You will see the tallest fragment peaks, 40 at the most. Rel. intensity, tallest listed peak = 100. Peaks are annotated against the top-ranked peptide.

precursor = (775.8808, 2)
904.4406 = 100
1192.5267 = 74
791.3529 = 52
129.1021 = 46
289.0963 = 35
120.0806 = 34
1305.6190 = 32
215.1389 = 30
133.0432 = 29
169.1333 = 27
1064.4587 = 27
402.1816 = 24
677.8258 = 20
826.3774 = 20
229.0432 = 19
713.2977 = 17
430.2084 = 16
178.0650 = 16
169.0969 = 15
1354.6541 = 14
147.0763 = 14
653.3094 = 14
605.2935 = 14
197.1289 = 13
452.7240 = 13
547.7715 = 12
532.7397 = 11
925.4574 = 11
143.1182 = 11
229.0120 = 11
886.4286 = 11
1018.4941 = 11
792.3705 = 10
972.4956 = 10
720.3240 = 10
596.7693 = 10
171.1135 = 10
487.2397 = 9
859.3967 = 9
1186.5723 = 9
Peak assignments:
147.08 y_2
605.29 b_5
720.32 b_6
791.35 b_7
904.44 b_8
452.72 b_8²⁺
532.74 b_9²⁺
1192.53 b_10
596.77 b_10²⁺
1305.62 b_11
653.31 b_11²⁺
886.43 b_8-H2O
143.12 internal VA-CO
171.11 internal VA
289.10 internal C(cam)Q
402.18 internal IC(cam)Q
120.08 imm F
133.04 imm C(cam)
Match: KEEAFDAIC(cam)QLVAG, secure
Modified residues: carbamidomethylation on C9; Formula: C67H107N17O23S; Precursor mass error: +1.5 ppm; Explained intensity: 57%; Cleavages seen: 8 of 13; Taxon: Homo sapiens; Order taken from the database: K1-F5, A13-G14

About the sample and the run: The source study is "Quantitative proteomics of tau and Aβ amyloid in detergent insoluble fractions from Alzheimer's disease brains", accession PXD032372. This one is from Homo sapiens. The sample: material: frontal cortex; clinical group: Alzheimer's disease. enzyme=Lys-N. Instrument: Orbitrap Eclipse; fragmentation: HCD.